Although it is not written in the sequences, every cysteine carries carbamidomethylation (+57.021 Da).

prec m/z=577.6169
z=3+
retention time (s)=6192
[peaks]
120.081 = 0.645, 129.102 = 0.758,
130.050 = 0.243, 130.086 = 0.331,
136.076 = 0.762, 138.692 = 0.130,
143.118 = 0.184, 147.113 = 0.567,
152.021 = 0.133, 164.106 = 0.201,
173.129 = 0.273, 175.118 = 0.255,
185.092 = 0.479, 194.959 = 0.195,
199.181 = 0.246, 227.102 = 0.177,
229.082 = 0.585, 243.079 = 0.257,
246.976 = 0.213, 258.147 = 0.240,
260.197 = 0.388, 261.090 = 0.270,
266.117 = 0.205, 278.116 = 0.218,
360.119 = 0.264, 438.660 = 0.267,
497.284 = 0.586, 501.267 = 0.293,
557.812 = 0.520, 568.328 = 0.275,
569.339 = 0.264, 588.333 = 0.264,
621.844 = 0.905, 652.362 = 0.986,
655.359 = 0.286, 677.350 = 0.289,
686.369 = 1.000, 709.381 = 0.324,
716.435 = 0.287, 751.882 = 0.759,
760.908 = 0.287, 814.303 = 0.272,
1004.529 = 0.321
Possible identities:
1. [Acetyl]-GEMEQLRQEAEQLK, 99%
Formula: C71H119N21O27S
Calculated monoisotopic mass: 1729.8305 Da
Explained intensity: 42%
Bonds covered: 8 of 13
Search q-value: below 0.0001
Species: Mus musculus
Order not fixed by the main ion series: G1-E2, R7-E9, A10-Q12
Ions assigned: 129.102 (y1-H2O+) | 130.086 (y1-NH3+) | 147.113 (y1+) | 229.082 (b2+) | 260.197 (y2+) | 360.119 (b3+) | 501.267 (y8++) | 557.812 (y9++) | 588.333 (y5+) | 621.844 (y10++) | 677.350 (y11-H2O++) | 686.369 (y11++) | 751.882 (y12++)

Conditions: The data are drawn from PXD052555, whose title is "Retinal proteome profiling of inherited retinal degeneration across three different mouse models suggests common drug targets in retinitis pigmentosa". The sample derives from Mus musculus. Sample conditions: material: retina; genotype: Pde6b rd10 homozygous; health: retinitis pigmentosa model; time: postnatal day 38; setting: dark rearing to postnatal day 28, then cyclic light rearing for 9 days; sex: male. The proteins were cleaved with trypsin. The instrument was Q Exactive, and the fragmentation method was HCD.